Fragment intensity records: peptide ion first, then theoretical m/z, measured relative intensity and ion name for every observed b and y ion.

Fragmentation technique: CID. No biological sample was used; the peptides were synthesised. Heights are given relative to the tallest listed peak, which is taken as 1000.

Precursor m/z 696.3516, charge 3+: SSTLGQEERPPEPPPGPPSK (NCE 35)
[276.1190 30] [b3+]
[340.1923 10] [y7++]
[389.2031 160] [b4+]
[428.2504 30] [y4+]
[446.2245 30] [b5+]
[485.2718 20] [y5+]
[494.7383 40] [b9++]
[543.2647 30] [b10++]
[550.2928 310] [y11++]
[574.2831 40] [b6+]
[582.3246 30] [y6+]
[591.7911 10] [b11++]
[628.3433 190] [y12++]
[656.3124 110] [b12++]
[679.3774 60] [y7+]
[703.3257 10] [b7+]
[757.3859 330] [y14++]
[776.4301 150] [y8+]
[801.8915 10] [b15++]
[821.4152 240] [y15++]
[830.4023 10] [b16++]
[832.3683 40] [b8+]
[849.9259 1000] [y16++]
[905.4727 10] [y9+]
[906.4680 190] [y17++]
[927.4550 10] [b18++]
[956.9918 90] [y18++]
[988.4694 140] [b9+]
[1002.5255 20] [y10+]
[1099.5782 30] [y11+]
[1311.6176 30] [b12+]

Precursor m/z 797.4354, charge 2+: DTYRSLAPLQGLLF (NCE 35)
[279.1703 50] [y2+]
[449.2758 20] [y4+]
[509.2718 20] [b9++]
[536.2463 50] [b4+]
[573.3011 50] [b10++]
[577.3344 30] [y5+]
[601.8118 100] [b11++]
[623.2784 40] [b5+]
[658.3539 480] [b12++]
[689.3981 30] [y12++]
[690.4185 20] [y6+]
[714.8959 1000] [b13++]
[736.3624 190] [b6+]
[739.9219 190] [y13++]
[787.4713 640] [y7+]
[807.3995 870] [b7+]
[858.5084 160] [y8+]
[1017.5364 70] [b9+]
[1058.6245 30] [y10+]
[1145.5950 110] [b10+]
[1202.6165 30] [b11+]
[1315.7004 130] [b12+]
[1478.8365 70] [y13+]

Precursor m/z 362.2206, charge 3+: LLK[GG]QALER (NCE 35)
[175.1190 50] [y1+]
[209.1264 100] [y3++]
[227.1754 230] [b2+]
[235.1603 60] [b3++]
[244.6450 90] [y4++]
[299.1896 350] [b4++]
[304.1616 470] [y2+]
[308.6743 50] [y5++]
[334.7081 300] [b5++]
[391.2502 130] [b6++]
[417.2456 560] [y3+]
[429.7432 1000] [y6++]
[455.7715 20] [b7++]
[469.3133 60] [b3+]
[486.2853 410] [y7++]
[488.2827 450] [y4+]
[597.3719 50] [b4+]
[616.3413 20] [y5+]
[668.4090 70] [b5+]

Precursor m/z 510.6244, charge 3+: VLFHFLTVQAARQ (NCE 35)
[187.6110 20] [y3++]
[213.1598 40] [b2+]
[223.1295 30] [y4++]
[249.1472 10] [b4++]
[287.1588 310] [y5++]
[303.1775 90] [y2+]
[336.6930 210] [y6++]
[360.2282 20] [b3+]
[374.2146 530] [y3+]
[379.2234 90] [b6++]
[387.2169 140] [y7++]
[429.7473 170] [b7++]
[443.7589 110] [y8++]
[445.2518 1000] [y4+]
[479.2815 410] [b8++]
[543.3107 540] [b9++]
[573.3104 950] [y5+]
[578.8293 620] [b10++]
[585.8226 20] [y10++]
[614.3478 120] [b11++]
[644.3555 120] [b5+]
[659.3568 250] [y11++]
[672.3787 80] [y6+]
[692.3984 460] [b12++]
[715.8988 40] [y12++]
[757.4396 130] [b6+]
[773.4265 40] [y7+]
[858.4872 270] [b7+]
[957.5557 190] [b8+]
[1085.6143 10] [b9+]

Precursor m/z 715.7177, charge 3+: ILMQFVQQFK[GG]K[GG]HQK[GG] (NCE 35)
[227.1754 100] [b2+]
[261.1557 30] [y1+]
[358.2159 30] [b3+]
[384.7092 10] [y4++]
[389.2143 30] [y2+]
[486.2745 20] [b4+]
[505.7781 50] [y5++]
[526.2732 40] [y3+]
[579.3123 70] [y6++]
[633.3429 60] [b5+]
[643.3416 50] [y7++]
[689.3710 40] [b10++]
[707.3709 240] [y8++]
[732.4113 30] [b6+]
[756.9052 260] [y9++]
[768.4111 30] [y4+]
[810.4399 20] [b11++]
[830.4393 430] [y10++]
[860.4698 20] [b7+]
[878.9694 50] [b12++]
[894.4686 540] [y11++]
[942.9987 50] [b13++]
[959.9889 1000] [y12++]
[988.5284 50] [b8+]
[1010.5490 10] [y5+]
[1016.5309 220] [y13++]
[1135.5969 10] [b9+]
[1285.6760 20] [y7+]

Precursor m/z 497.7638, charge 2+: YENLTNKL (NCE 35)
[260.1969 40] [y2+]
[293.1132 470] [b2+]
[374.2398 100] [y3+]
[407.1561 210] [b3+]
[432.2165 120] [b7++]
[475.2875 730] [y4+]
[520.2402 170] [b4+]
[588.3715 140] [y5+]
[621.2878 70] [b5+]
[702.4145 1000] [y6+]
[735.3308 70] [b6+]
[831.4570 80] [y7+]
[863.4258 150] [b7+]

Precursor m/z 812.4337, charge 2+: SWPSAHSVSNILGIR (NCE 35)
[274.1186 10] [b2+]
[345.2245 30] [y3+]
[458.2034 30] [b4+]
[529.2405 20] [b5+]
[548.3171 50] [y10++]
[571.3926 20] [y5+]
[583.8356 30] [y11++]
[627.3517 20] [y12++]
[640.3251 20] [b12++]
[666.2994 160] [b6+]
[668.8359 10] [b13++]
[675.8781 1000] [y13++]
[685.4355 20] [y6+]
[725.3779 20] [b14++]
[753.3315 40] [b7+]
[768.9177 30] [y14++]
[772.4676 100] [y7+]
[852.3999 30] [b8+]
[871.5359 60] [y8+]
[939.4319 10] [b9+]
[958.5680 170] [y9+]
[1053.4749 10] [b10+]
[1095.6270 120] [y10+]
[1166.5588 50] [b11+]
[1253.6960 30] [y12+]
[1279.6429 20] [b12+]
[1350.7488 60] [y13+]
[1449.7485 30] [b14+]

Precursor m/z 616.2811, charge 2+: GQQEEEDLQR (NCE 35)
[175.1190 40] [y1+]
[186.0873 70] [b2+]
[303.1775 250] [y2+]
[314.1459 120] [b3+]
[395.1905 20] [y6++]
[416.2616 210] [y3+]
[443.1885 180] [b4+]
[523.7411 1000] [y8++]
[531.2885 450] [y4+]
[572.2311 190] [b5+]
[587.7704 30] [y9++]
[660.3311 470] [y5+]
[701.2737 150] [b6+]
[789.3737 540] [y6+]
[816.3006 110] [b7+]
[918.4163 590] [y7+]
[929.3847 180] [b8+]
[1046.4749 510] [y8+]
[1057.4432 250] [b9+]

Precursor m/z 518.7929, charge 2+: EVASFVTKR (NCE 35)
[175.1190 80] [y1+]
[229.1183 100] [b2+]
[300.1554 30] [b3+]
[303.2139 60] [y2+]
[325.7029 90] [y5++]
[369.2189 220] [y6++]
[387.1874 30] [b4+]
[404.2616 1000] [y3+]
[454.2716 220] [y8++]
[503.3300 340] [y4+]
[534.2559 10] [b5+]
[633.3243 30] [b6+]
[650.3984 320] [y5+]
[737.4304 350] [y6+]
[808.4676 600] [y7+]
[862.4669 20] [b8+]

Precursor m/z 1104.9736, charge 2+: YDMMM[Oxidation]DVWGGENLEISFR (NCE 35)
[409.2194 270] [y3+]
[410.1380 50] [b3+]
[522.3035 180] [y4+]
[541.1785 20] [b4+]
[651.3461 230] [y5+]
[654.3226 20] [y11++]
[688.2139 40] [b5+]
[703.8568 20] [y12++]
[764.4301 100] [y6+]
[803.2408 90] [b6+]
[834.8879 60] [y14++]
[878.4730 200] [y7+]
[900.4082 50] [y15++]
[902.3093 300] [b7+]
[965.9285 70] [y16++]
[1007.5156 90] [y8+]
[1023.4419 40] [y17++]
[1064.5371 580] [y9+]
[1088.3885 340] [b8+]
[1121.5586 1000] [y10+]
[1145.4100 100] [b9+]
[1202.4315 30] [b10+]
[1307.6378 990] [y11+]
[1331.4741 90] [b11+]
[1406.7063 150] [y12+]
[1445.5171 40] [b12+]
[1521.7333 150] [y13+]
[1558.6011 100] [b13+]
[1668.7687 40] [y14+]
[1687.6437 120] [b14+]
[1800.7278 170] [b15+]

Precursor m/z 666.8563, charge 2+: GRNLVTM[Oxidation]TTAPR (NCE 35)
[214.1299 270] [b2+]
[272.1717 310] [y2+]
[328.1728 170] [b3+]
[343.2088 150] [y3+]
[394.7078 20] [b7++]
[397.1973 50] [y7++]
[441.2568 100] [b4+]
[444.2565 260] [y4+]
[445.2317 40] [b8++]
[446.7315 50] [y8++]
[495.7555 80] [b9++]
[503.2735 20] [y9++]
[531.2740 90] [b10++]
[540.3253 360] [b5+]
[545.3042 290] [y5+]
[560.2950 50] [y10++]
[579.8004 130] [b11++]
[638.3455 290] [y11++]
[641.3729 90] [b6+]
[692.3396 130] [y6+]
[788.4083 100] [b7+]
[793.3873 770] [y7+]
[889.4560 630] [b8+]
[892.4557 530] [y8+]
[990.5037 240] [b9+]
[1005.5397 300] [y9+]
[1061.5408 1000] [b10+]
[1119.5826 700] [y10+]
[1158.5936 140] [b11+]

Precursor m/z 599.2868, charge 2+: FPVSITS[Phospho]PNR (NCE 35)
[175.1190 70] [y1+]
[245.1284 310] [b2+]
[289.1619 30] [y2+]
[327.6340 60] [y5++]
[344.1969 390] [b3+]
[384.1760 80] [y6++]
[386.2146 740] [y3+]
[431.2289 100] [b4+]
[477.2262 410] [y8++]
[525.7526 1000] [y9++]
[544.3130 230] [b5+]
[553.2130 430] [y4+]
[645.3607 120] [b6+]
[654.2607 390] [y5+]
[767.3447 220] [y6+]
[812.3590 30] [b7+]
[854.3768 850] [y7+]
[909.4117 20] [b8+]
[953.4452 500] [y8+]
[1023.4547 60] [b9+]
[1050.4979 70] [y9+]